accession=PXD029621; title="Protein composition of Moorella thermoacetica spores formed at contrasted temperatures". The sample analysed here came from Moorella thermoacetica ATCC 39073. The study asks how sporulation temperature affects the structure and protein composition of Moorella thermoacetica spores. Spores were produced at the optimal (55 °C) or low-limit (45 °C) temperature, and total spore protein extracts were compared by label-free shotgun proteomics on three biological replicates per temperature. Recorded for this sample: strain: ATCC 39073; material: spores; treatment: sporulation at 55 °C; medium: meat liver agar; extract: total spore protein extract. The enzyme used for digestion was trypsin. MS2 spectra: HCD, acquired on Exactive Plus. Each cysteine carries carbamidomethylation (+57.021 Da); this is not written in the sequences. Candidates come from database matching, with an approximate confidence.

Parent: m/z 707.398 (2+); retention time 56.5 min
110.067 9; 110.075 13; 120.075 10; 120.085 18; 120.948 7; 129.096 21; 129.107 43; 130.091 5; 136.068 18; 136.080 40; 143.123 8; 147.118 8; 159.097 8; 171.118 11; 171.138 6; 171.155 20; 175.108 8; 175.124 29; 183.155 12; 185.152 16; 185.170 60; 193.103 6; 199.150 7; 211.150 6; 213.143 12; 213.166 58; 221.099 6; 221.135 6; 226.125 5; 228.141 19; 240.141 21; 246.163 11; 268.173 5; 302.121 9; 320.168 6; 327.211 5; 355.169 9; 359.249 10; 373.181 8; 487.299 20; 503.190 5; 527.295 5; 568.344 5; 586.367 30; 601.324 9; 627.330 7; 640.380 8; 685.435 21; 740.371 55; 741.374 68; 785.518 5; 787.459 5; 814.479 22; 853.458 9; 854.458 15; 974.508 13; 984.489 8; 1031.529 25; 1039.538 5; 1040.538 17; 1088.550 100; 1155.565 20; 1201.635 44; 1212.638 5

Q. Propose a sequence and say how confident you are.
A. LVIGGCEVVQLAR, 0.99

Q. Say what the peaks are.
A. 1088.550 (y10) | 1201.635 (y11) | 586.367 (y5) | 1031.529 (y9) | 814.479 (y7) | 685.435 (y6) | 487.299 (y4) | 974.508 (y8) | 601.324 (y11^2+)

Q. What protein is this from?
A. Diaminopimelate decarboxylase (lysA, Q2RIR2), residues 9 to 21; the same sequence is also encoded elsewhere (other genes: 1).